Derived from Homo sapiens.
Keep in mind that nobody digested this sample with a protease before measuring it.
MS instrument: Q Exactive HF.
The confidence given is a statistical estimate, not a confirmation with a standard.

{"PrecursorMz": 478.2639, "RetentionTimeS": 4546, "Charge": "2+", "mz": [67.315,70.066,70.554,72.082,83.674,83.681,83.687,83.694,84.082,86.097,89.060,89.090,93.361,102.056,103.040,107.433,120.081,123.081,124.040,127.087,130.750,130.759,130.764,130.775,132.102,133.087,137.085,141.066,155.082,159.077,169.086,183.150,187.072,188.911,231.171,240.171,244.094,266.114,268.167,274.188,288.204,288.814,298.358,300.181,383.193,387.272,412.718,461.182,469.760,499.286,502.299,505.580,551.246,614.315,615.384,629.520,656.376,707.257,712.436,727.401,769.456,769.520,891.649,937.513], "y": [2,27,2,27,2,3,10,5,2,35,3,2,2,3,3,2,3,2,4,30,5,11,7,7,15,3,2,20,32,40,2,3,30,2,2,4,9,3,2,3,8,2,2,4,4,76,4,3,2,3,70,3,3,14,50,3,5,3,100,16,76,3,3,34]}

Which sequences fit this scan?
* GEGPLDVRL (almost certain, 99%)

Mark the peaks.
132.102 = y1; 288.204 = y2; 387.272 = y3; 502.299 = y4; 615.384 = y5; 712.436 = y6; 769.456 = y7; 187.072 = b2; 244.094 = b3; 412.718 = b8(2+); 551.246 = b6-18; 159.077 = a2; 127.087 = GP-28 internal; 155.082 = GP internal; 268.167 = GPL internal; 383.193 = GPLD internal; 70.066 = Imm-P; 72.082 = Imm-V; 86.097 = Imm-L/I; 102.056 = Imm-E

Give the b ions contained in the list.
b2, b3 and b8.

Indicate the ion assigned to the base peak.
m/z 712.436: y6, the last 6 residues (PLDVRL), charge 1+.

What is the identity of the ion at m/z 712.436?
The identity of the m/z 712.436 peak is y6: the last 6 residues (PLDVRL), charge 1+.